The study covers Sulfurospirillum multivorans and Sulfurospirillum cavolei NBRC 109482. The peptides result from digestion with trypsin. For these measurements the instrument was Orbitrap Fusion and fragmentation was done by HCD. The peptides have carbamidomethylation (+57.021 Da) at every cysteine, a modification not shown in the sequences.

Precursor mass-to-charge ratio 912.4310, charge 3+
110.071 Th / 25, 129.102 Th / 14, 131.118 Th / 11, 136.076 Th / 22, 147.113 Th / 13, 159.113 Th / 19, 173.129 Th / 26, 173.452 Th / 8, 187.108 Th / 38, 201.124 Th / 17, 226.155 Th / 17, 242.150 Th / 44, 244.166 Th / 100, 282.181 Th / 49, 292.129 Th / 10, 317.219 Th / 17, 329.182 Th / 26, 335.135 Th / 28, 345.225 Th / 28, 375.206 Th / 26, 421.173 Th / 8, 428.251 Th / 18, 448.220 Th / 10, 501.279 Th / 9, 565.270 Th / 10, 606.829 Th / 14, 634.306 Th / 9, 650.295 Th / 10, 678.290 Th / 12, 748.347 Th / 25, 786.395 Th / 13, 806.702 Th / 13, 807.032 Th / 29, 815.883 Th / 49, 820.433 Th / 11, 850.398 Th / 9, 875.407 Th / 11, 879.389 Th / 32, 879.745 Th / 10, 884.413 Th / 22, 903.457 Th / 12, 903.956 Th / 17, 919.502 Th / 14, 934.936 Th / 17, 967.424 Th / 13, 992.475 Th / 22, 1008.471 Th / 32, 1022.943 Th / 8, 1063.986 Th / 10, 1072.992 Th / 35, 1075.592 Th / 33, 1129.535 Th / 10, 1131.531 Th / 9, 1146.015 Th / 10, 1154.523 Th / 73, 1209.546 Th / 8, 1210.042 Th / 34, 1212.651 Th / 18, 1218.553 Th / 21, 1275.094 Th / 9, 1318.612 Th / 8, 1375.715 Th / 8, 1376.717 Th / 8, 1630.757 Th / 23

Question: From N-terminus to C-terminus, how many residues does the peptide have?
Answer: Length: 22 residues.

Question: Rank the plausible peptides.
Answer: VSIQYEFTHPFEQHLMNMQMPK
Estimated probability: 99%

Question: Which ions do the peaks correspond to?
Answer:
immonium H: 110.071
y1-18: 129.102
immonium Y: 136.076
y1: 147.113
a2: 159.113
SI-28 internal: 173.129
b2: 187.108
SI internal: 201.124
y2-18: 226.155
IQ internal: 242.150
y2: 244.166
b3-18: 282.181
QY internal: 292.129
SIQ internal: 329.182
y3: 375.206
QYE internal: 421.173
b4: 428.251
y9^2: 565.270
y5: 634.306
y6: 748.347
y13^2: 815.883
b7-17: 850.398
y14-18^2: 875.407
y7: 879.389
y14^2: 884.413
y15^2: 934.936
y8: 992.475
y16^2: 1008.471
y17-18^2: 1063.986
y17^2: 1072.992
y9: 1129.535
y18-17^2: 1146.015
y18^2: 1154.523
y19-18^2: 1209.546
y19-17^2: 1210.042
y19^2: 1218.553
y20^2: 1275.094
y21^2: 1318.612
y13: 1630.757

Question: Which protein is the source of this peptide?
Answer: Periplasmic component of nickel/cobalt ECF transporter, NikK (SMUL_1631, A0AA86AMC1, Sulfurospirillum multivorans), residues 36 to 57.

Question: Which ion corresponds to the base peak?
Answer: m/z 244.166 is y2: the last 2 residues (PK), charge 1+.